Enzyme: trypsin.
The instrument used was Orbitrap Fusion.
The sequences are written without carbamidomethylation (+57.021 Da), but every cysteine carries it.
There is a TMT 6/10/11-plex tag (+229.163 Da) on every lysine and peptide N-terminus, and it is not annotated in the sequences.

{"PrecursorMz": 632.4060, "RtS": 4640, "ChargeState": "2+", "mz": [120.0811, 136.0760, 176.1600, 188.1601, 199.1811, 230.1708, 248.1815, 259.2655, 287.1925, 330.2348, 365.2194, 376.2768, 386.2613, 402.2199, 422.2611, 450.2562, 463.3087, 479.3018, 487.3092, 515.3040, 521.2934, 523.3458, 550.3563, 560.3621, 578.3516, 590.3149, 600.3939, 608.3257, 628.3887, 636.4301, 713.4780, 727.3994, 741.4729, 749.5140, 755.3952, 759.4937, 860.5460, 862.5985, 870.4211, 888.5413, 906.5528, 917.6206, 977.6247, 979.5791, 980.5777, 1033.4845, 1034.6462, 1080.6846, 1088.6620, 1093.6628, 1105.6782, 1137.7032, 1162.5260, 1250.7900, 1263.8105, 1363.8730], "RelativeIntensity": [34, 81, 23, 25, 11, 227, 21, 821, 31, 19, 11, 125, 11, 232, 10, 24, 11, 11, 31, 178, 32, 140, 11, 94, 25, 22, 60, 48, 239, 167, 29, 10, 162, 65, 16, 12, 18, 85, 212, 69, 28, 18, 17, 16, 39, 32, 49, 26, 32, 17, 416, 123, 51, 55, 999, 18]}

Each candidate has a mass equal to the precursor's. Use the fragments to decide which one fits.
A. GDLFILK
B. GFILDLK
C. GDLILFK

Answer: C, GDLILFK. b and y ions that find a matching peak: 8 for A, 4 for B and 12 for C.

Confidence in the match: secure
Labelled peaks: 1263.81 is parent; 628.39 is b4; 402.22 is b2; 230.17 is tag ion; 515.30 is b3; 636.43 is y3; 741.47 is b5; 523.35 is y2; 376.28 is y1; 862.60 is y5; 888.54 is b6; 749.51 is y4; 600.39 is a4; 120.08 is F immonium; 287.19 is b1; 487.31 is a3; 713.48 is a5; 860.55 is a6; 977.62 is y6